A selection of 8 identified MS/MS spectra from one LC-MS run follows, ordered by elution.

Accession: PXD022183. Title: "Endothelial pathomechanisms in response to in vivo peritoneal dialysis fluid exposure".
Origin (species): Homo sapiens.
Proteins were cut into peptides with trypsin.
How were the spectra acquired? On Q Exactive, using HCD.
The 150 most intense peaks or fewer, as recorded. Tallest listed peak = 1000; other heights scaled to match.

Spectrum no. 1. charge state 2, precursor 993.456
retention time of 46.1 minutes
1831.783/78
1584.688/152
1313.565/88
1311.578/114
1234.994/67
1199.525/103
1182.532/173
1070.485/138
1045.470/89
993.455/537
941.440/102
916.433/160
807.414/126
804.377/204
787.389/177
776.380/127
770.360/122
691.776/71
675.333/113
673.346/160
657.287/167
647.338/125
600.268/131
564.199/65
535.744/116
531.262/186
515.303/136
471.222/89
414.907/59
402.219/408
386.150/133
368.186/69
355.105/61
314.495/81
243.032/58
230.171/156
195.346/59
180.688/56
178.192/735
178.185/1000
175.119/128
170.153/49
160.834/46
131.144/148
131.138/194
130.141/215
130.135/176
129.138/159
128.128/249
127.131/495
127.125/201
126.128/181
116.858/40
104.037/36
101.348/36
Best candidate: (tmt)-GDLC(cam)EHEENPC(cam)QLR (secure)
Intensity explained: 66%
Protein match: Basement membrane-specific heparan sulfate proteoglycan core protein (HSPG2, P98160)
Fragment ions: 126.128 reporter ion | 127.125 reporter ion | 127.131 reporter ion | 128.128 reporter ion | 129.138 reporter ion | 130.135 reporter ion | 130.141 reporter ion | 131.138 reporter ion | 131.144 reporter ion | 175.119 y1 | 230.171 cleaved tag | 386.150 PC(cam)Q internal | 402.219 b2 | 515.303 b3 | 535.744 b7 2+ | 600.268 b8 2+ | 647.338 a4 | 657.287 b9 2+ | 673.346 y5 | 675.333 b4 | 770.360 y6-NH3 | 776.380 a5 | 787.389 y6 | 804.377 b5 | 916.433 y7 | 941.440 b6 | 993.455 precursor 2+ | 1045.470 y8 | 1070.485 b7 | 1182.532 y9 | 1199.525 b8 | 1311.578 y10 | 1313.565 b9 | 1584.688 y12

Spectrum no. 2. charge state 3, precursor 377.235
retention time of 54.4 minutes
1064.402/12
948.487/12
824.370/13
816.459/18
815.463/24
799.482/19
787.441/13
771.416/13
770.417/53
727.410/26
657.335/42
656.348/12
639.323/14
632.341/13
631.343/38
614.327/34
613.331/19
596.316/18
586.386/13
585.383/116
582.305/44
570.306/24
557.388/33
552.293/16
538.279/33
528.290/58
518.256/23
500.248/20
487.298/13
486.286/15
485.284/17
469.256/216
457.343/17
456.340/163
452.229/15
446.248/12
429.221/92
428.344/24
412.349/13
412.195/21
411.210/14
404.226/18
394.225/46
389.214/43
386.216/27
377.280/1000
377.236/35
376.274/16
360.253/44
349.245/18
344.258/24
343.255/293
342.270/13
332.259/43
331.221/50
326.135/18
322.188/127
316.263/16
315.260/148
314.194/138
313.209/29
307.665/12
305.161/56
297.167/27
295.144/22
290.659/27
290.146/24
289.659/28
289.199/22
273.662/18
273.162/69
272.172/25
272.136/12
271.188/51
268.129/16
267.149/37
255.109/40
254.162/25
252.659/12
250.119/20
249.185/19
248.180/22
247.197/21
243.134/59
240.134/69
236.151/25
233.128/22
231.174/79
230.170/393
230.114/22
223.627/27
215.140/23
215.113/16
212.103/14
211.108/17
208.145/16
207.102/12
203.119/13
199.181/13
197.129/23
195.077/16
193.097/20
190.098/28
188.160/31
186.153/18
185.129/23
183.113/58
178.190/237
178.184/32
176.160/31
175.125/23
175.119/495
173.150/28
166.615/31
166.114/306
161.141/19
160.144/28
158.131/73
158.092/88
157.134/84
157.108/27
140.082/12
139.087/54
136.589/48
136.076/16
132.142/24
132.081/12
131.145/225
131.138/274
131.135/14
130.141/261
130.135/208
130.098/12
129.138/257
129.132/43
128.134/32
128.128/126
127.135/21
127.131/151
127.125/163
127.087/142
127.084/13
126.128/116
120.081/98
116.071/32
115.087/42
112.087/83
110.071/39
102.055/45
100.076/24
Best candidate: (tmt)-ILEVDRR (secure)
Intensity explained: 56%
Protein match: FYVE, RhoGEF and PH domain-containing protein 5 (FGD5, Q6ZNL6)
Fragment ions: 102.055 E immonium | 112.087 R-NH3 immonium | 126.128 reporter ion | 127.125 reporter ion | 127.131 reporter ion | 127.135 reporter ion | 128.128 reporter ion | 128.134 reporter ion | 129.132 reporter ion | 129.138 reporter ion | 130.135 reporter ion | 130.141 reporter ion | 131.135 reporter ion | 131.138 reporter ion | 131.145 reporter ion | 132.142 reporter ion 13C | 157.108 y1-H2O | 158.092 y1-NH3 | 166.114 y2 2+ | 166.615 y2 2+ 13C | 175.119 y1 | 215.113 y3-NH3 2+ | 215.140 LE-CO internal | 223.627 y3 2+ | 230.170 cleaved tag | 231.174 cleaved tag 13C | 243.134 LE internal | 272.136 DR internal | 273.162 y4 2+ | 273.662 y4 2+ 13C | 313.209 y2-H2O | 314.194 y2-NH3 | 315.260 a1 | 316.263 a1 13C | 331.221 y2 | 343.255 b1 | 344.258 b1 13C | 377.236 precursor 3+ | 394.225 y6 2+ | 428.344 a2 | 429.221 y3-NH3 | 446.248 y3 | 456.340 b2 | 457.343 b2 13C | 500.248 EVDR internal | 528.290 y4-NH3 | 557.388 a3 | 585.383 b3 | 586.386 b3 13C | 656.348 y5-H2O | 657.335 y5-NH3 | 770.417 y6-NH3 | 771.416 y6-NH3 13C | 787.441 y6 | 799.482 b5

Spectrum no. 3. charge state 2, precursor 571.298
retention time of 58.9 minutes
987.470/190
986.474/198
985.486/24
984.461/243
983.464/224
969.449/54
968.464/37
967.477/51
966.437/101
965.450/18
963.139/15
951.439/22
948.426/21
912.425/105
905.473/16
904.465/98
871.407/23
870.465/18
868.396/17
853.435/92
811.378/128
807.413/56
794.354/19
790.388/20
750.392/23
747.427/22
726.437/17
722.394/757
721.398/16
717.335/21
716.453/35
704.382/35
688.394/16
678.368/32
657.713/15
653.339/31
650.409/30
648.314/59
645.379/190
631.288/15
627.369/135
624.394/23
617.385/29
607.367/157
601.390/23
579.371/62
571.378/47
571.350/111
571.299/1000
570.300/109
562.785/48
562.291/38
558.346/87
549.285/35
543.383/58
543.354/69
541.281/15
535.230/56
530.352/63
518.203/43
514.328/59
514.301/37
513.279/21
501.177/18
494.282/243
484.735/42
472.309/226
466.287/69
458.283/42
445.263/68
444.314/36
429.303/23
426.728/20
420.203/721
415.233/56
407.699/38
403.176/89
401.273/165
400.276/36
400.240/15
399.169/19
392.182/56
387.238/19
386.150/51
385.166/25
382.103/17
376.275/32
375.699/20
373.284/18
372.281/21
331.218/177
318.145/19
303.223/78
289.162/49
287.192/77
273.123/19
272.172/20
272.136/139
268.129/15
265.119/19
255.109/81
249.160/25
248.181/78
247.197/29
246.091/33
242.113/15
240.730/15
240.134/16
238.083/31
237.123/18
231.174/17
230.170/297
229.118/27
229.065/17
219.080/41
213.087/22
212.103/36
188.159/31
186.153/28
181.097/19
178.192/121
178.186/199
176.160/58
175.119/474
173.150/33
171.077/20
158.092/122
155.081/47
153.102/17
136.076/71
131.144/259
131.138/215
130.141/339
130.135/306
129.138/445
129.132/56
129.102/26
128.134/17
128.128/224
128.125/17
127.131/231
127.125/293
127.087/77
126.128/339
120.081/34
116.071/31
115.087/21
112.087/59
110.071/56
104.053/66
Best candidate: (tmt)-TYLDMNR (secure)
Intensity explained: 60%
Protein match: Vacuolar protein sorting-associated protein 18 homolog (VPS18, Q9P253)
Fragment ions: 104.053 M immonium | 112.087 R-NH3 immonium | 126.128 reporter ion | 127.125 reporter ion | 127.131 reporter ion | 128.125 reporter ion | 128.128 reporter ion | 128.134 reporter ion | 129.132 reporter ion | 129.138 reporter ion | 130.135 reporter ion | 130.141 reporter ion | 131.138 reporter ion | 131.144 reporter ion | 136.076 Y immonium | 158.092 y1-NH3 | 175.119 y1 | 229.118 LD internal | 230.170 cleaved tag | 231.174 cleaved tag 13C | 246.091 MN internal | 272.136 y2-NH3 | 289.162 y2 | 303.223 a1 | 331.218 b1 | 392.182 YLD internal | 403.176 y3-NH3 | 420.203 y3 | 466.287 a2 | 494.282 b2 | 518.203 y4-NH3 | 535.230 y4 | 562.291 precursor-H2O 2+ | 562.785 precursor-NH3 2+ | 571.299 precursor 2+ | 579.371 a3 | 607.367 b3 | 631.288 y5-NH3 | 648.314 y5 | 704.382 b4-H2O | 722.394 b4 | 794.354 y6-NH3 | 811.378 y6 | 853.435 b5 | 967.477 b6

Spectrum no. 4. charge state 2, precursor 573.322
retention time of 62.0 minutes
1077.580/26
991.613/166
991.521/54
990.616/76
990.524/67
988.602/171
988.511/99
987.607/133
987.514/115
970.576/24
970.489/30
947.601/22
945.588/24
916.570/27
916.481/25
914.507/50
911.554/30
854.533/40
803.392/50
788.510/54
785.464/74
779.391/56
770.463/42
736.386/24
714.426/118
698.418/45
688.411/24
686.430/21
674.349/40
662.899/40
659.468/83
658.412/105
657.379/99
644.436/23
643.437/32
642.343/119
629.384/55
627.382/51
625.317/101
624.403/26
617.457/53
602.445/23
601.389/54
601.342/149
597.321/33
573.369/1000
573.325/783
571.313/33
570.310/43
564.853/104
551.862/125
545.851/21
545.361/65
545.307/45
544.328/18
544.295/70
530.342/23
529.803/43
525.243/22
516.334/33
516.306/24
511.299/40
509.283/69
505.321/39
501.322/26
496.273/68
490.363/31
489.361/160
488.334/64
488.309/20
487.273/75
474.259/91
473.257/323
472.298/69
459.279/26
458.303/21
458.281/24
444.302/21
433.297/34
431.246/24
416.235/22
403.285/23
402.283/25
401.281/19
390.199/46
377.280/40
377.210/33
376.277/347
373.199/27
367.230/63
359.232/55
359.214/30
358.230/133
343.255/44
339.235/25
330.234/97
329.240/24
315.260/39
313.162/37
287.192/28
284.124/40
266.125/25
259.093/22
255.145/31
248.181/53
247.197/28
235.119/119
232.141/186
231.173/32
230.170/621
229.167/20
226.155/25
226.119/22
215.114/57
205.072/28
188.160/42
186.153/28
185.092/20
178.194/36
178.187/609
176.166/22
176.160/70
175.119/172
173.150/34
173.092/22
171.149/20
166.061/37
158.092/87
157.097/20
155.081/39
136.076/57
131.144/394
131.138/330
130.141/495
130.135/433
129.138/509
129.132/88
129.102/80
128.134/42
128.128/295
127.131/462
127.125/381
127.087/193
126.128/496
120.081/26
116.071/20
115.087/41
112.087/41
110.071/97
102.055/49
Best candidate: (tmt)-IEEIAEGR (secure)
Intensity explained: 45%
Protein match: Phosphatidylinositol-3,5-bisphosphate 3-phosphatase MTMR3 (MTMR3, Q13615)
Fragment ions: 102.055 E immonium | 112.087 R-NH3 immonium | 126.128 reporter ion | 127.125 reporter ion | 127.131 reporter ion | 128.128 reporter ion | 128.134 reporter ion | 129.132 reporter ion | 129.138 reporter ion | 130.135 reporter ion | 130.141 reporter ion | 131.138 reporter ion | 131.144 reporter ion | 158.092 y1-NH3 | 175.119 y1 | 215.114 y2-NH3 | 230.170 cleaved tag | 231.173 cleaved tag 13C | 232.141 y2 | 315.260 a1 | 343.255 b1 | 444.302 a2 | 472.298 b2 | 545.307 y5 | 573.325 precursor 2+ | 601.342 b3 | 674.349 y6 | 686.430 a4 | 714.426 b4 | 785.464 b5 | 803.392 y7 | 914.507 b6

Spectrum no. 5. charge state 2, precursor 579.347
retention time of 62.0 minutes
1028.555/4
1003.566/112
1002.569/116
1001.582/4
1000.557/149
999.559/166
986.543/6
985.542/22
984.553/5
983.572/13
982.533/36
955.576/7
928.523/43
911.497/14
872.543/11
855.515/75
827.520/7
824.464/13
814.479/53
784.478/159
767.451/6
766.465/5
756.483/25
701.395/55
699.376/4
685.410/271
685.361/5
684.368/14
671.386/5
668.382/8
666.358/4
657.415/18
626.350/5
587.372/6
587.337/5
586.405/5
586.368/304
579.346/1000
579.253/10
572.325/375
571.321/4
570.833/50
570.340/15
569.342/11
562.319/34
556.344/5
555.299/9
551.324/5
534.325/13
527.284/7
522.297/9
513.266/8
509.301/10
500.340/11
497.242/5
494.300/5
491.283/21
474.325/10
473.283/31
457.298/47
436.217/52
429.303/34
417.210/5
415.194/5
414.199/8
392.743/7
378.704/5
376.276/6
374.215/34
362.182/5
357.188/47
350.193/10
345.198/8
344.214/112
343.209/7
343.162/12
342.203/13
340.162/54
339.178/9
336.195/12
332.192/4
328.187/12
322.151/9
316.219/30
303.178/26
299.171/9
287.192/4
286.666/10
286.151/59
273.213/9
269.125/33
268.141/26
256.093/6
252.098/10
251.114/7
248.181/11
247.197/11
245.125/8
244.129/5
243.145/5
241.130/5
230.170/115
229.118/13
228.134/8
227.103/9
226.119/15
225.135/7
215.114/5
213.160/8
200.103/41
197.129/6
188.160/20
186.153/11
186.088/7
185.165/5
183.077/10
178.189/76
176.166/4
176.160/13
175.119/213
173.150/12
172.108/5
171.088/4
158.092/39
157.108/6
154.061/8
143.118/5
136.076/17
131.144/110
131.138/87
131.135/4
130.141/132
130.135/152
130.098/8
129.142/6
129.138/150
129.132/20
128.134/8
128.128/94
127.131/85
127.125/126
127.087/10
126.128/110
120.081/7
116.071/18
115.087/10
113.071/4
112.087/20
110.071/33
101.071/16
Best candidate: (tmt)-NIDLVAQR (secure)
Intensity explained: 74%
Protein match: Vesicle-associated membrane protein 7 (VAMP7, P51809)
Fragment ions: 101.071 Q immonium | 112.087 R-NH3 immonium | 126.128 reporter ion | 127.125 reporter ion | 127.131 reporter ion | 128.128 reporter ion | 128.134 reporter ion | 129.132 reporter ion | 129.138 reporter ion | 129.142 reporter ion | 130.135 reporter ion | 130.141 reporter ion | 131.135 reporter ion | 131.138 reporter ion | 131.144 reporter ion | 157.108 y1-H2O | 158.092 y1-NH3 | 172.108 AQ-CO internal | 175.119 y1 | 185.165 LV-CO internal | 200.103 AQ internal | 213.160 LV internal | 229.118 ID internal | 230.170 cleaved tag | 286.151 y2-NH3 | 299.171 VAQ internal | 303.178 y2 | 316.219 a1 | 328.187 DLV internal | 342.203 IDL internal | 344.214 b1 | 357.188 y3-NH3 | 374.215 y3 | 429.303 a2 | 457.298 b2 | 473.283 y4 | 555.299 b3-NH3 | 569.342 y5-NH3 | 570.340 precursor-H2O 2+ | 570.833 precursor-NH3 2+ | 572.325 b3 | 579.346 precursor 2+ | 586.368 y5 | 587.372 y5 13C | 657.415 a4 | 668.382 b4-NH3 | 684.368 y6-NH3 | 685.410 b4 | 701.395 y6 | 756.483 a5 | 766.465 b5-H2O | 767.451 b5-NH3 | 784.478 b5 | 814.479 y7 | 827.520 a6 | 855.515 b6 | 955.576 a7 | 983.572 b7

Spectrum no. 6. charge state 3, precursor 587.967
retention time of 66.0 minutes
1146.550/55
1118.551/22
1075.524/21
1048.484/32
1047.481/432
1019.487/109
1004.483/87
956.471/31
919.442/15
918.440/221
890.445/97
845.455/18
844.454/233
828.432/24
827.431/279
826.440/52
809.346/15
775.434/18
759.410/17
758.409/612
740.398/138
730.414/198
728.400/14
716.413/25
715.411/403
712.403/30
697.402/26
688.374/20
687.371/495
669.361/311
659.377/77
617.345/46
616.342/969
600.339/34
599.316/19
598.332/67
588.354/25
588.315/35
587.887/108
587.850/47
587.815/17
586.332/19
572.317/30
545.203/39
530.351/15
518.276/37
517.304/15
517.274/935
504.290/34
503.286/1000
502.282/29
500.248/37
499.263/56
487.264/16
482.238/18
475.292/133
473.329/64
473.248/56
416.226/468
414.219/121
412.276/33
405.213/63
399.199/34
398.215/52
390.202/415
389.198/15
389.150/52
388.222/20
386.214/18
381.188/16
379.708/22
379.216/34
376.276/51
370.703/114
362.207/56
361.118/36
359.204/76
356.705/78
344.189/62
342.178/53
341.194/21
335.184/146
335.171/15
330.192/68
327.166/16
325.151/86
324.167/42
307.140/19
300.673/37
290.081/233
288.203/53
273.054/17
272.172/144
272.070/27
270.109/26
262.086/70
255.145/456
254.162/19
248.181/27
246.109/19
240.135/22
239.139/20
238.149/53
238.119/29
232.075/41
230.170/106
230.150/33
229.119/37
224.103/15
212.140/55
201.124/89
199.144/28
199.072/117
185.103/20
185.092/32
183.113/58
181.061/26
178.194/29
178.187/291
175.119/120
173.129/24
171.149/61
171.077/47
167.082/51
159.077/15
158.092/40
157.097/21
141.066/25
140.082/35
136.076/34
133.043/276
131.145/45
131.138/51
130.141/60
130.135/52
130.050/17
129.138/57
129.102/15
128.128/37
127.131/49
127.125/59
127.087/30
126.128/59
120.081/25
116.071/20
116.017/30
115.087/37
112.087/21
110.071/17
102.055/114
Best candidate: (tmt)-C(cam)LPSAC(cam)EVVTGSPR (secure)
Intensity explained: 81%
Protein match: von Willebrand factor (VWF, P04275)
Fragment ions: 102.055 E immonium | 112.087 R-NH3 immonium | 126.128 reporter ion | 127.125 reporter ion | 127.131 reporter ion | 128.128 reporter ion | 129.138 reporter ion | 130.135 reporter ion | 130.141 reporter ion | 131.138 reporter ion | 131.145 reporter ion | 133.043 C(cam) immonium | 141.066 SA-H2O internal | 157.097 PS-CO internal | 158.092 y1-NH3 | 159.077 SA internal | 167.082 PS-H2O internal | 171.149 VV-CO internal | 173.129 VT-CO internal | 175.119 y1 | 183.113 VT-H2O internal | 185.092 PS internal | 199.144 VV internal | 201.124 VT internal | 229.119 EV internal | 230.170 cleaved tag | 232.075 AC(cam) internal | 246.109 TGS internal | 254.162 y2-H2O | 255.145 y2-NH3 | 262.086 C(cam)E-CO internal | 272.070 C(cam)E-H2O internal | 272.172 y2 | 290.081 C(cam)E internal | 341.194 y3-H2O | 342.178 y3-NH3 | 359.204 y3 | 361.118 AC(cam)E internal | 362.207 a1 | 389.150 C(cam)EV internal | 390.202 b1 | 398.215 y4-H2O | 399.199 y4-NH3 | 414.219 y8-NH3 2+ | 416.226 y4 | 475.292 a2 | 499.263 y5-H2O | 500.248 y5-NH3 | 503.286 b2 | 504.290 b2 13C | 517.274 y5 | 518.276 y5 13C | 545.203 PSAC(cam)E internal | 598.332 y6-H2O | 599.316 y6-NH3 | 600.339 b3 | 616.342 y6 | 617.345 y6 13C | 659.377 a4 | 669.361 b4-H2O | 687.371 b4 | 688.374 b4 13C | 697.402 y7-H2O | 715.411 y7 | 716.413 y7 13C | 730.414 a5 | 740.398 b5-H2O | 758.409 b5 | 759.410 b5 13C | 826.440 y8-H2O | 827.431 y8-NH3 | 828.432 y8-NH3 13C | 844.454 y8 | 845.455 y8 13C | 890.445 a6 | 918.440 b6 | 919.442 b6 13C | 1004.483 y9 | 1019.487 a7 | 1047.481 b7 | 1048.484 b7 13C | 1075.524 y10 | 1118.551 a8 | 1146.550 b8

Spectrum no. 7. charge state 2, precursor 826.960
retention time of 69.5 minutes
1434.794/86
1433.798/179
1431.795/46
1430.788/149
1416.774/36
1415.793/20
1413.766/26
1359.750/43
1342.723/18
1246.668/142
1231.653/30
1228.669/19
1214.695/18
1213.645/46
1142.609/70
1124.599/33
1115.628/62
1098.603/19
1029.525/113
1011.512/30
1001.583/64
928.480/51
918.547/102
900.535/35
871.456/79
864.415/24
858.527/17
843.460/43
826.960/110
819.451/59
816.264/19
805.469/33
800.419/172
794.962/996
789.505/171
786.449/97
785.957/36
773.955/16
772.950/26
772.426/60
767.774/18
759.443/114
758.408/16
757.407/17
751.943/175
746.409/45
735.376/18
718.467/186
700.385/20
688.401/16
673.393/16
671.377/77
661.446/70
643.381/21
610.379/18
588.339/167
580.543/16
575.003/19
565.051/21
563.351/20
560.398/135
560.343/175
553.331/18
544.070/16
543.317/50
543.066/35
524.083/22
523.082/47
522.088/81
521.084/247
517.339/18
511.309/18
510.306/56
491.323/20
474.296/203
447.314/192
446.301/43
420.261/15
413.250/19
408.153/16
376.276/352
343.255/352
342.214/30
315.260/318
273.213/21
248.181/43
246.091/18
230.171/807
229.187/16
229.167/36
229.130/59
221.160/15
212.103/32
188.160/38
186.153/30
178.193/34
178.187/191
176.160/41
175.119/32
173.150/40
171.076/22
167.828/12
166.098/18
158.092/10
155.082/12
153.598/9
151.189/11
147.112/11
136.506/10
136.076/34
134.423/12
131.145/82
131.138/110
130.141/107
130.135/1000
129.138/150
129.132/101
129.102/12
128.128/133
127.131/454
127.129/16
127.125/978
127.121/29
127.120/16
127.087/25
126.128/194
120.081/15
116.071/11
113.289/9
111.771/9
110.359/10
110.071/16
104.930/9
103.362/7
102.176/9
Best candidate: (tmt)-IMNM(ox)EAGTLAK(tmt) (secure)
Intensity explained: 72%
Protein match: Medium-chain acyl-CoA ligase ACSF2, mitochondrial (ACSF2, Q96CM8)
Fragment ions: 126.128 reporter ion | 127.120 reporter ion | 127.121 reporter ion | 127.125 reporter ion | 127.129 reporter ion | 127.131 reporter ion | 128.128 reporter ion | 129.132 reporter ion | 129.138 reporter ion | 130.135 reporter ion | 130.141 reporter ion | 131.138 reporter ion | 131.145 reporter ion | 230.171 cleaved tag | 315.260 a1 | 343.255 b1 | 376.276 y1 | 446.301 a2 | 447.314 y2 | 474.296 b2 | 560.343 a3 | 560.398 y3 | 588.339 b3 | 661.446 y4 | 671.377 b4-CH4SO | 718.467 y5 | 735.376 b4 | 789.505 y6 | 794.962 precursor-CH4SO 2+ | 800.419 b5-CH4SO | 826.960 precursor 2+ | 864.415 b5 | 871.456 b6-CH4SO | 900.535 y7-H2O | 918.547 y7 | 928.480 b7-CH4SO | 1001.583 y8-CH4SO | 1029.525 b8-CH4SO | 1115.628 y9-CH4SO | 1142.609 b9-CH4SO | 1213.645 b10-CH4SO | 1246.668 y10-CH4SO

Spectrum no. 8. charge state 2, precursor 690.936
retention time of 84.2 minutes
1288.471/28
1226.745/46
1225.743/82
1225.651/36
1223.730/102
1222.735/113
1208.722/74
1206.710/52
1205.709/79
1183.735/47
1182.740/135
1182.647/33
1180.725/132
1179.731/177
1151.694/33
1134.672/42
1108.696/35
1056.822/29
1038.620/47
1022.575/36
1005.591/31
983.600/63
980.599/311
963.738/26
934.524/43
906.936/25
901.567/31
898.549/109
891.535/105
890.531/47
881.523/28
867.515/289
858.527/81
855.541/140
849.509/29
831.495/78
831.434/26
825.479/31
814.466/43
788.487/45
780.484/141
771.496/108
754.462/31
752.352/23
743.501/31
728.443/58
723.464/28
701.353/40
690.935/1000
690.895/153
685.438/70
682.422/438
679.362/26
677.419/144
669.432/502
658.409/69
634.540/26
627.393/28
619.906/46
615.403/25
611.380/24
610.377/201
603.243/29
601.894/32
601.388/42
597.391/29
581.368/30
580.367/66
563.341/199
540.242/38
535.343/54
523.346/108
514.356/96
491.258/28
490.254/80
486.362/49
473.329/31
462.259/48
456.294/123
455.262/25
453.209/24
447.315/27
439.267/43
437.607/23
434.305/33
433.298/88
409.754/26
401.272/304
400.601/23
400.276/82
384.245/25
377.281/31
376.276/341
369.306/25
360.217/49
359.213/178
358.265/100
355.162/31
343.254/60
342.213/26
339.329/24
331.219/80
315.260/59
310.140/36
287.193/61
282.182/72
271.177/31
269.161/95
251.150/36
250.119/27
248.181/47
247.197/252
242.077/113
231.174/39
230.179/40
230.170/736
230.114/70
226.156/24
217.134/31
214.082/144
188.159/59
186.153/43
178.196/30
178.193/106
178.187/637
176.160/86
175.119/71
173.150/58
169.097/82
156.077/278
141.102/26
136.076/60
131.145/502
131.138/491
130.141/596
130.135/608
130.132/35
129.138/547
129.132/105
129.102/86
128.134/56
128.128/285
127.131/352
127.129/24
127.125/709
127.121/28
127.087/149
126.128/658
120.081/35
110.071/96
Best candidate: (tmt)-LPAFLSFK(tmt) (probable)
Intensity explained: 48%
Protein match: Anoctamin-8 (ANO8, Q9HCE9)
Fragment ions: 120.081 F immonium | 126.128 reporter ion | 127.121 reporter ion | 127.125 reporter ion | 127.129 reporter ion | 127.131 reporter ion | 128.128 reporter ion | 128.134 reporter ion | 129.132 reporter ion | 129.138 reporter ion | 130.132 reporter ion | 130.135 reporter ion | 130.141 reporter ion | 131.138 reporter ion | 131.145 reporter ion | 230.170 cleaved tag | 231.174 cleaved tag 13C | 315.260 a1 | 343.254 b1 | 358.265 y1-H2O | 376.276 y1 | 377.281 y1 13C | 523.346 y2 | 610.377 y3 | 611.380 y3 13C | 658.409 b4 | 682.422 precursor-NH3 2+ | 690.935 precursor 2+ | 723.464 y4 | 743.501 a5 | 771.496 b5 | 858.527 b6 | 1005.591 b7 | 1038.620 y7